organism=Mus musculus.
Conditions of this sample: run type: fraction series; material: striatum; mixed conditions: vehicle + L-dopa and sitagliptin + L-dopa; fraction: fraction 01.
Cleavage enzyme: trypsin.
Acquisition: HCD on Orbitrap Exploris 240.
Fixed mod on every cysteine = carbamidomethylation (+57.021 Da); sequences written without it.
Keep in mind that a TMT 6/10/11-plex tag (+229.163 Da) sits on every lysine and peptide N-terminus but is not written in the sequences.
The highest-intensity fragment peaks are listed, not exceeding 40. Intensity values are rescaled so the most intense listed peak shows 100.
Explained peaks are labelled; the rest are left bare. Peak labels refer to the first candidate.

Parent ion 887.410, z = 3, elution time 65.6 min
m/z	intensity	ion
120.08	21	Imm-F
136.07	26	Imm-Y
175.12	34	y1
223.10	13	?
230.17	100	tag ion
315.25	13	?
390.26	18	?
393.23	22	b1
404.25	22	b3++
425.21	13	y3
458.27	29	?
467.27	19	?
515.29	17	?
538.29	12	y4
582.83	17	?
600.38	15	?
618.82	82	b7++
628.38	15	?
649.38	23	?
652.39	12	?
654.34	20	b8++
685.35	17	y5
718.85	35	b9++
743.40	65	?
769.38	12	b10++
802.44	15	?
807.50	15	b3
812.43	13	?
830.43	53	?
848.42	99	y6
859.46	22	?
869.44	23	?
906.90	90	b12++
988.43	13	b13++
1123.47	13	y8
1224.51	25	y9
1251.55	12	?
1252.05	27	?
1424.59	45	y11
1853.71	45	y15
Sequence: YGKPGCN[Deamidated]AETCDYFLSYR
Estimated probability: 98%
Mods: deamidation on N7 | Chemical formula: C112[13C]8H176N26[15N]2O36S2 | Monoisotopic mass: 2659.2453 Da